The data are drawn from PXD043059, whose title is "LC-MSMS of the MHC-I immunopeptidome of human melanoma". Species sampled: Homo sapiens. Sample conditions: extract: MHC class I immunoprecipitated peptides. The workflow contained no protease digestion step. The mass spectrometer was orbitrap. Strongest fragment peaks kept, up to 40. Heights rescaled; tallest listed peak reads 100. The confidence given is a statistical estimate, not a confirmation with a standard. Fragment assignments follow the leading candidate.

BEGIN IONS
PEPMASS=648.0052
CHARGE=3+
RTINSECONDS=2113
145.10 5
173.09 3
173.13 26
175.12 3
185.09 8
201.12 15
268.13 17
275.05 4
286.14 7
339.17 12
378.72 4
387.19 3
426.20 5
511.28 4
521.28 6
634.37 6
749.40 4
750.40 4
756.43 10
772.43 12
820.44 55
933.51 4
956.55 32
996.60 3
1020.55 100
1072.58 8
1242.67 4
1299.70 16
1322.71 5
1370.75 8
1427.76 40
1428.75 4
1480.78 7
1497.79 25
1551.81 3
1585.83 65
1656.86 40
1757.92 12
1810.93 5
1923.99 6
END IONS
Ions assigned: 1585.83 y17 | 820.44 y18-NH3++ | 1656.86 y18 | 1427.76 y15 | 268.13 b3-H2O | 1299.70 y13 | 772.43 y7 | 1757.92 y19 | 339.17 b4-H2O | 185.09 b2 | 1370.75 y14 | 1072.58 y10 | 286.14 b3 | 1480.78 y16-H2O | 426.20 b5-H2O | 145.10 internal AT-CO | 1810.93 y20-H2O | 1242.67 y12 | 173.09 internal AT
Possible sequences:
1. [Acetyl]-AATASAGAGGIDGKPRTSPKS, fairly high, 90%
Modifications: acetylation on the N-terminus; Chemical formula: C80H136N26O30; Mass error: +1.1 ppm; Explained intensity: 55%; Backbone bonds with an ion: 9 of 20; Protein match: Mitochondrial 2-oxoglutarate/malate carrier protein (SLC25A11, Q02978); Residues: 2-22; Taxon: Homo sapiens; Observed mass: 1940.994 Da; Order not fixed by the main ion series: A1-A2, S5-A6, G10-I11, D12-K14, P15-S21